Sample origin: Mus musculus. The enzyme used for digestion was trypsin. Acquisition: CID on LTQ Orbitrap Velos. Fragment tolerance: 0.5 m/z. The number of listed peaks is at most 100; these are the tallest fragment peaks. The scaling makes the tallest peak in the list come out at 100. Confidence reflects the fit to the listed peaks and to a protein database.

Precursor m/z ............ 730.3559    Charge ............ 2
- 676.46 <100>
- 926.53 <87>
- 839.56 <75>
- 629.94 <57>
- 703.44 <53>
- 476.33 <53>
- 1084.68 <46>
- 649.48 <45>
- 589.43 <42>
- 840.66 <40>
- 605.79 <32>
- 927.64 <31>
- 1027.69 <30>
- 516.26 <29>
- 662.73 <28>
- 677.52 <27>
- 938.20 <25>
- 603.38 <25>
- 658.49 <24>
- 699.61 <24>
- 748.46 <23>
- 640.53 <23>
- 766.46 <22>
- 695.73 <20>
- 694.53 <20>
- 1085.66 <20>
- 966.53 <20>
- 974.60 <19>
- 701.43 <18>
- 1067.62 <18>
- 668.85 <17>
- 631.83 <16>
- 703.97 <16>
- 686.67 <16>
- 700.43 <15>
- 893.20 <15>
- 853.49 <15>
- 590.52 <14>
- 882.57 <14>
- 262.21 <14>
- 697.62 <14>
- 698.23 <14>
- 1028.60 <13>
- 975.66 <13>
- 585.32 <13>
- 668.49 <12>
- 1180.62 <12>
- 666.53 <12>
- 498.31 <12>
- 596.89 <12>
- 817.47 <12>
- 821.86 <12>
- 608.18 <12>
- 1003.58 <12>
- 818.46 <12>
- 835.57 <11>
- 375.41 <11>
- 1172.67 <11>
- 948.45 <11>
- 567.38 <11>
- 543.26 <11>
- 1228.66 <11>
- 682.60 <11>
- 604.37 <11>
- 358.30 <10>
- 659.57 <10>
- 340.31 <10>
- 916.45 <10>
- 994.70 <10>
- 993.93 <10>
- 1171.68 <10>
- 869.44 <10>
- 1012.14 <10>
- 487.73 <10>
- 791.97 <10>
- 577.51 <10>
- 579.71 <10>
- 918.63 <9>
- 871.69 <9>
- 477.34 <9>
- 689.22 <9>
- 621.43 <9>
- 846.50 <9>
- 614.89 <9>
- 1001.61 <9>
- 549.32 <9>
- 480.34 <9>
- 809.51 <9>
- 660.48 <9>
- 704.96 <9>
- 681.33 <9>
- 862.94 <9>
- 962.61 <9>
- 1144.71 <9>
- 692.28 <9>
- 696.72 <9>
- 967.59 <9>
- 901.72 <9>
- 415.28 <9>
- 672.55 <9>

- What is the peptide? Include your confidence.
  1. SGSGSGTSYSLTISR - firm, 99%

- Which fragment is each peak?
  {"y2+": 262.21, "y3-NH3+ or b5-H2O+": 358.30, "y3+": 375.41, "b6-H2O+": 415.28, "y4+": 476.33, "y4+ isotope": 477.34, "b7-H2O+": 516.26, "y5+": 589.43, "y5+ isotope": 590.52, "y12++": 614.89, "y6-H2O+ or y13++": 658.49, "y6+": 676.46, "y6+ isotope": 677.52, "y7+": 839.56, "y7+ isotope": 840.66, "y8+": 926.53, "y8+ isotope": 927.64, "y9+": 1027.69, "y9+ isotope": 1028.60, "y10-NH3+ or b12-H2O+": 1067.62, "y10+": 1084.68, "y10+ isotope": 1085.66, "y11+": 1171.68, "b13-H2O+": 1180.62, "y12+": 1228.66}